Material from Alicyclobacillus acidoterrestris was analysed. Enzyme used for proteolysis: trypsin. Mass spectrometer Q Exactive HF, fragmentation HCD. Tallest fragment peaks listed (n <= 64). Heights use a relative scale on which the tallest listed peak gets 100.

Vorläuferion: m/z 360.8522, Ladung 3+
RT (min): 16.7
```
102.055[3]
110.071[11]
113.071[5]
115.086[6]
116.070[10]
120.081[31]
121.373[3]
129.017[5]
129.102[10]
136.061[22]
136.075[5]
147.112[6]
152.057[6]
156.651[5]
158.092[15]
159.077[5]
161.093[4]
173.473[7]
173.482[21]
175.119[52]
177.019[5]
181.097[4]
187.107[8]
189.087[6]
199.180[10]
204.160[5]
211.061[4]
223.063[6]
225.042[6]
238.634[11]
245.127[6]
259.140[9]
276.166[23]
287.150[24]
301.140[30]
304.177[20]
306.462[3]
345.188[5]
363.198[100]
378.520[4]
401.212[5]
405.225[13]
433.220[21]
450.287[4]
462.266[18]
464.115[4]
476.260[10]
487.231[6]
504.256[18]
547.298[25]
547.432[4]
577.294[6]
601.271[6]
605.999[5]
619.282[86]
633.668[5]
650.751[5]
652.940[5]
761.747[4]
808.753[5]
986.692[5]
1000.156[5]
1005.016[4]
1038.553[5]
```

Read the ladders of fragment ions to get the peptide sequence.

At charge 3+, a precursor m/z of 360.8522 gives a neutral mass of 1079.535 Da.

y series, read from the C-terminus, starting from water plus a proton (19.018):
y1 175.119: +156.101 = R
y2 276.166: +101.047 = T
y3 363.198: +87.032 = S
y4 462.266: +99.068 = V
y5 577.294: +115.028 = D
Beyond the last y ion, up to the whole peptide (MH+): 503.25 = residues left unassigned

b ladder (N-terminus first), start = proton (1.007):
b2 304.177: +303.170 = a gap that may be F + R (this step gives no order)
b3 433.220: +129.043 = E
b4 504.256: +71.036 = A
b5 619.282: +115.026 = D

These singly charged ions give only part of the sequence: [303.170]EADVSTR.

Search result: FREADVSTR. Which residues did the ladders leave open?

The gap of 303.170 is FR, calculated 303.170.
The peptide's calculated mass is 1079.536 Da.

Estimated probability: 0.99
Peak labels: E immonium (102.055); F immonium (120.081); y1-NH3 (158.092); internal ST-CO (161.093); y1 (175.119); internal VS (187.107); internal ST (189.087); y2-NH3 (259.140); y2 (276.166); b2-NH3 (287.150); b5-H2O++ (301.140); b2 (304.177); y3-H2O (345.188); y3 (363.198); a3 (405.225); b3 (433.220); y4 (462.266); a4 (476.260); b4-NH3 (487.231); b4 (504.256); y5 (577.294); b5-H2O (601.271); b5 (619.282)